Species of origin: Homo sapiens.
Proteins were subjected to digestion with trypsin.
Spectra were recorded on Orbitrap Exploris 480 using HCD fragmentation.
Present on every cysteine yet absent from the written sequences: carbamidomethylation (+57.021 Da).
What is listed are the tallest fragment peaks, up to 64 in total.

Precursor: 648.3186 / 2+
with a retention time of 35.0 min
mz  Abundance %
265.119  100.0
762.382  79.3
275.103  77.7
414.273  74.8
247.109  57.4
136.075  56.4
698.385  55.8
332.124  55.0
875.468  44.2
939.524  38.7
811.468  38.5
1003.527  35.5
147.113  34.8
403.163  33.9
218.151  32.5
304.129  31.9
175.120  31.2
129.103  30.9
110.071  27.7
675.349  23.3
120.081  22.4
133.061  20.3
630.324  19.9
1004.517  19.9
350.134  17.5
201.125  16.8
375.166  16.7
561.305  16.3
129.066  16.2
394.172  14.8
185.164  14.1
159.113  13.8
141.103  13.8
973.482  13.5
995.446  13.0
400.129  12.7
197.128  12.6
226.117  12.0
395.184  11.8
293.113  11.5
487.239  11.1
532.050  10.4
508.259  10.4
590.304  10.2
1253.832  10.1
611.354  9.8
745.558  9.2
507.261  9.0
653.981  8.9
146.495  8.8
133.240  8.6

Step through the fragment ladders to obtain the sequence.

For the precursor at m/z 648.3186 in charge state 2+, the neutral mass is 1294.623 Da.

Starting from water plus a proton (19.018), the y series reads from the C-terminus:
y1 147.113: +128.095 = K
y2 218.151: +71.038 = A
y4 414.273: +196.122 = a gap consistent with P + V
y5 561.305: +147.032 = M(+15.99)
y6 675.349: +114.044 = N
y7 762.382: +87.033 = S
y8 875.468: +113.086 = L/I
y ion 1003.527: +128.059 = a gap consistent with Q, or A + G
Interval from the last y ion to the full peptide (MH+): 292.10 = a gap consistent with E + Y

With a proton (1.007) as the starting point, the b ladder from the N-terminus reads:
b2 293.113: +292.106 = a gap consistent with E + Y
b3 350.134: +57.021 = G

b 350.134 plus y 875.468 differs from the neutral mass plus two protons by 71.04 = A

These steps get as far as [gap 292.106]GALSNM(+15.99)[gap 196.122]AK, leaving the gaps open. Mass does not tell L from I, so L stands for either.

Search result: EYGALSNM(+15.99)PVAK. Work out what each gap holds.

Gap 292.106 -> EY (292.106)
Gap 196.122 -> PV (196.121)
The peptide's calculated mass is 1294.623 Da.

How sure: very high, 99%
Matched peaks:
a2	265.119
y7	762.382
b2-H2O	275.103
y4	414.273
imm. Y	136.075
y7-CH4SO	698.385
b3-H2O	332.124
y8	875.468
y10-CH4SO	939.524
y8-CH4SO	811.468
y10	1003.527
y1	147.113
b4-H2O	403.163
y2	218.151
y1-H2O	129.103
y6	675.349
b3	350.134
y2-NH3	201.125
y5	561.305
internal-GA	129.066
internal-PV	197.128
b2	293.113
y6-CH4SO	611.354